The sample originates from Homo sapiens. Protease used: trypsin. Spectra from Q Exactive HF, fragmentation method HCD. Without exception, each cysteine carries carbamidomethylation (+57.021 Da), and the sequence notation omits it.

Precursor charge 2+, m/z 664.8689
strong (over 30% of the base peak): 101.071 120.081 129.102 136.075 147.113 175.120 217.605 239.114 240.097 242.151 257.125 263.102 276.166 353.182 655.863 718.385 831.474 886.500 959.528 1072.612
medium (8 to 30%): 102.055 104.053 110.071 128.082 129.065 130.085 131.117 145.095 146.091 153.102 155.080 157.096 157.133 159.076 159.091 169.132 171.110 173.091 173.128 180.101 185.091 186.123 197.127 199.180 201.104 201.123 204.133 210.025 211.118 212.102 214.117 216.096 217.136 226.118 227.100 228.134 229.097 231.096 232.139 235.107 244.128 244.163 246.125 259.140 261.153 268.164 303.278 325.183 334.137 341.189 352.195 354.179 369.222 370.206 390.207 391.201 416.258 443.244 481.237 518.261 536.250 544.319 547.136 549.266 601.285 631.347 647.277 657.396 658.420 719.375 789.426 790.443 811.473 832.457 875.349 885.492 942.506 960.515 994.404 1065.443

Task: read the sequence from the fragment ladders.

Converting the precursor at m/z 664.8689 (2+) to neutral mass gives 1327.723 Da.

y series, C-terminal end first, starting from the mass of water plus a proton (19.018):
y1 175.120: +156.102 = R
y2 276.166: +101.046 = T
y3 390.207: +114.041 = N
y4 518.261: +128.054 = Q
y5 631.347: +113.086 = L/I
y6 718.385: +87.038 = S
y7 831.474: +113.089 = L/I
y8 959.528: +128.054 = Q
y9 1072.612: +113.084 = L/I
Taking the last y ion from MH+ leaves 256.12 = perhaps Q + Q

b-ion ladder, read starting at the N-terminus, from a single proton (1.007):
b2 257.125: +256.118 = perhaps Q + Q
b3 370.206: +113.081 = L/I
b(n) 811.473: +441.267 = a gap that this step does not resolve

What the steps support is [gap 256.118]LQLSLQNTR; they leave the rest open. Each L may be isoleucine.

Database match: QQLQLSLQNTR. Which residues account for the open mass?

256.118 = QQ (calculated 256.117)
The whole peptide comes to 1327.721 Da, against 1327.723 measured.

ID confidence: 99%
Identified fragments:
101.071 → a1
175.120 → y1
239.114 → b2-H2O
240.097 → b2-NH3
257.125 → b2
259.140 → y2-NH3
276.166 → y2
352.195 → b3-H2O
353.182 → b3-NH3
370.206 → b3
390.207 → y3
481.237 → b4-NH3
518.261 → y4
631.347 → y5
655.863 → precursor-H2O++
718.385 → y6
811.473 → b7
831.474 → y7
942.506 → y8-NH3
959.528 → y8
1072.612 → y9